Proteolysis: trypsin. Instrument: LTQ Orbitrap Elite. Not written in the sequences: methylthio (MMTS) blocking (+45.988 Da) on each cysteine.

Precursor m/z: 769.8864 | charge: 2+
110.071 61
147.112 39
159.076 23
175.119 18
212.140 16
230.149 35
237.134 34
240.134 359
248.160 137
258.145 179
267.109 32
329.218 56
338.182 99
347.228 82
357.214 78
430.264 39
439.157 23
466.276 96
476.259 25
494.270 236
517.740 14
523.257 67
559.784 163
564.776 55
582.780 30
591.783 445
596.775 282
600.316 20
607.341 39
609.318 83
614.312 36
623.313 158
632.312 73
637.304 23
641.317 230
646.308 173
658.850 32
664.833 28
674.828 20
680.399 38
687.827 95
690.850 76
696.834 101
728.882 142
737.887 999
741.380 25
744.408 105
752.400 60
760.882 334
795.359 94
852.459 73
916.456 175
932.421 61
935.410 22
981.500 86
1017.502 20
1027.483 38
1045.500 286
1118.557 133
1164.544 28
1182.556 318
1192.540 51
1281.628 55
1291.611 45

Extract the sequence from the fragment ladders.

Precursor m/z = 769.8864, charge = 2+, neutral mass = 1537.758 Da.

Starting from water plus a proton (19.018), the y series reads from the C-terminus:
y1 147.112: +128.094 = K
y2 248.160: +101.048 = T
y3 347.228: +99.068 = V
y5 607.341: +260.113 = maybe L/I + M(+15.99), or P + Y; order not shown
y6 744.408: +137.067 = H
y8 916.456: +172.048 = maybe D + G; order not shown
y10 1182.556: +266.100 = maybe E + H; order not shown
y11 1281.628: +99.072 = V
Intact peptide (MH+) less the final y ion: 257.14 = maybe E + K, or R + T; order not shown

b ions in order from the N-terminus, measured from a proton (1.007):
b2 159.076: +158.069 = maybe A + S, or G + T; order not shown
b3 258.145: +99.069 = V
b4 357.214: +99.069 = V
b5 494.270: +137.056 = H
b6 623.313: +129.043 = E
b8 795.359: +172.046 = maybe D + G; order not shown
b9 932.421: +137.062 = H
b10 1045.500: +113.079 = L/I
b11 1192.540: +147.040 = M(+15.99)
b12 1291.611: +99.071 = V
Final b -> MH+ less water: 229.14 = maybe K + T; order not shown

From these steps alone: [158.069]VVHE[172.046]HLM[Oxidation]VTK. Leu and Ile weigh the same, so both are written L.

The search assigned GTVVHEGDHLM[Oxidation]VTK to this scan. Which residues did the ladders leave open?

158.069 Da is GT, whose residues add up to 158.069.
172.046 Da is GD, whose residues add up to 172.048.
The peptide's calculated mass is 1537.756 Da.

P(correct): 0.99
Ion assignments: 110.071 H immonium | 147.112 y_1 | 159.076 b_2 | 230.149 a_3 | 237.134 VH internal | 240.134 b_3-H2O | 248.160 y_2 | 258.145 b_3 | 267.109 HE internal | 329.218 y_3-H2O | 347.228 y_3 | 357.214 b_4 | 430.264 y_4-CH4SO | 439.157 HEGD internal | 466.276 a_5 | 476.259 b_5-H2O | 494.270 b_5 | 523.257 b_10^2 | 559.784 y_10-CH4SO^2 | 582.780 y_10-H2O^2 | 591.783 y_10^2 | 596.775 b_11^2 | 607.341 y_5 | 609.318 y_11-CH4SO^2 | 623.313 b_6 | 632.312 y_11-H2O^2 | 637.304 b_12-H2O^2 | 641.317 y_11^2 | 646.308 b_12^2 | 658.850 y_12-CH4SO^2 | 687.827 b_13-H2O^2 | 690.850 y_12^2 | 696.834 b_13^2 | 737.887 p-CH4SO^2 | 741.380 y_13^2 | 744.408 y_6 | 760.882 p-H2O^2 | 795.359 b_8 | 852.459 y_8-CH4SO | 916.456 y_8 | 932.421 b_9 | 981.500 y_9-CH4SO | 1045.500 b_10 | 1118.557 y_10-CH4SO | 1164.544 y_10-H2O | 1182.556 y_10 | 1192.540 b_11 | 1281.628 y_11 | 1291.611 b_12